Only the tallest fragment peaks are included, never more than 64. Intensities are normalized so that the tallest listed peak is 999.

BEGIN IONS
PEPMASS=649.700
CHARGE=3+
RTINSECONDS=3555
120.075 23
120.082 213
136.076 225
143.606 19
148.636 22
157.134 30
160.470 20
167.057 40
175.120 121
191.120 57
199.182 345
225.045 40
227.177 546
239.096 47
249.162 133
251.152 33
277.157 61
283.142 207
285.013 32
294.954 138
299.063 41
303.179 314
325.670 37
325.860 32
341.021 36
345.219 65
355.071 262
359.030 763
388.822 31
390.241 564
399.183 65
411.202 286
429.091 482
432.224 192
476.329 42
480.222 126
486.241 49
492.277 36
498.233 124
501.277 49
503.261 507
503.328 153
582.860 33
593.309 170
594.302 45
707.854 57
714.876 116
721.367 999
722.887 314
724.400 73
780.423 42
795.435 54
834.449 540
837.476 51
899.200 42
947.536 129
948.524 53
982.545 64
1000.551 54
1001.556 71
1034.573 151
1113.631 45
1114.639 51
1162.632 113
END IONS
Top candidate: LLYLPGQQSLLAFAEQR (confidence 0.99)
Molecular formula: C90H143N23O25 | Theoretical neutral mass: 1946.0625 Da | Intensity explained: 66% | Backbone bonds with an ion: 13 of 16 | Organism: Homo sapiens | Order not shown by the fragments: P5-Q7
Fragment ions:
120.08	imm F
136.08	imm Y
175.12	y1
199.18	a2
227.18	b2
249.16	internal LY-CO
277.16	internal LY
283.14	internal PGQ
303.18	y2
325.67	y5++
390.24	b3
411.20	internal PGQQ
432.22	y3
498.23	internal PGQQS
503.26	y4
503.33	b4
721.37	y6
722.89	y13++
834.45	y7
947.54	y8
982.55	b9-H2O
1000.55	b9
1034.57	y9
1113.63	b10
1114.64	b10 13C
1162.63	y10

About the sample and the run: Species: Homo sapiens. The experiment used HCD for fragmentation.